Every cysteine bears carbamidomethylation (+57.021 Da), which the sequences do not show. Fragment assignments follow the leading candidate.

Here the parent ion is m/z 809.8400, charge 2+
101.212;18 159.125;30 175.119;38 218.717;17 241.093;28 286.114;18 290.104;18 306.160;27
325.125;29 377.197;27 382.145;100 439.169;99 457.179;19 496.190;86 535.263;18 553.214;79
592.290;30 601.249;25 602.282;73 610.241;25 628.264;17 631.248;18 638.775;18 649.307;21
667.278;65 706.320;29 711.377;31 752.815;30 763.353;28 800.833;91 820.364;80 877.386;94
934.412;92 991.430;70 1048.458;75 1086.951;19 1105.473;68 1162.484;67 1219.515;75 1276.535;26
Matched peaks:
175.119  y1
286.114  b5
306.160  y2
325.125  b6-18
377.197  y3
382.145  b7-18
439.169  b8-18
457.179  b8
496.190  b9-18
535.263  y5
553.214  b10-18
592.290  y6
601.249  y17-18(2+)
610.241  b11-18
638.775  y18(2+)
649.307  y7
667.278  y19(2+)
706.320  y8
752.815  y22(2+)
763.353  y9
800.833  parent-18(2+)
820.364  y10
877.386  y11
934.412  y12
991.430  y13
1048.458  y14
1105.473  y15
1162.484  y16
1219.515  y17
1276.535  y18
Putative peptide: GGGGGGGGGGGGGGGGGGGGTAMR [very strong, 99%]
Formula: C58H95N27O26S | Share of listed intensity explained: 85% | Cleavages seen: 19 of 23 | Protein's organism: Homo sapiens | Measured neutral mass: 1617.665 Da | Order not fixed by the main ion series: G20-T21

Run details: The sample analysed here came from Homo sapiens. The fragments were produced by HCD.